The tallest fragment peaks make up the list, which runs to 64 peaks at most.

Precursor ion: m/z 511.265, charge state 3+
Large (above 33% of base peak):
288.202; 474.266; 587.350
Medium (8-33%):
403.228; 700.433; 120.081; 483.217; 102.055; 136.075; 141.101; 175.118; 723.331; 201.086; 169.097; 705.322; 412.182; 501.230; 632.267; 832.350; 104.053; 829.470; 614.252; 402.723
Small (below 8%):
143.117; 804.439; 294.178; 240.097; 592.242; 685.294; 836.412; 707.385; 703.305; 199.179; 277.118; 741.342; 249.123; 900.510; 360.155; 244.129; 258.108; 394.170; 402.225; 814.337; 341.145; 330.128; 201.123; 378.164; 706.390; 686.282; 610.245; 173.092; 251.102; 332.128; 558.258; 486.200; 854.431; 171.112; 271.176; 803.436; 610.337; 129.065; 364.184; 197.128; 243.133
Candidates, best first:
  EQTAAMAELIADLR, probability 0.99
Elemental formula: C64H110N18O23S
Source protein: BTB domain-containing protein (AXG93_903s1160, A0A176W107)
Location: 11-24
Protein's organism: Marchantia polymorpha
Precursor neutral mass: 1530.773 Da
Matched peaks: y1 175.12 | y2 288.20 | y3 403.23 | y4 474.27 | y5 587.35 | y5(2+) 294.18 | y6 700.43 | y7 829.47 | y8 900.51 | b2 258.11 | b5 501.23 | b6 632.27 | b7 703.31 | b8 832.35 | y2-17 271.18 | b2-18 240.10 | b3-18 341.15 | b4-18 412.18 | b5-18 483.22 | b6-18 614.25 | b7-18 685.29 | b7-17 686.28 | b8-18 814.34 | a1 102.06 | int TA 173.09 | int AE 201.09 | int EL 243.13 | int TAA 244.13 | int MAE 332.13 | imm(M) 104.05

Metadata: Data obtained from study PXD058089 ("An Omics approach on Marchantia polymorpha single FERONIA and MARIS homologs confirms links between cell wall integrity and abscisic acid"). The sample comes from Marchantia polymorpha. Recorded for this sample: run type: fraction series; material: thallus with rhizoids; pooled conditions: Tak-1, Tak-2, Mpfer-1, Mpmri-1; extract: strong cation exchange fractionation; fraction: SCX fraction 7. Cleaved with trypsin. The spectra come from Q Exactive Plus, and fragmentation was by HCD.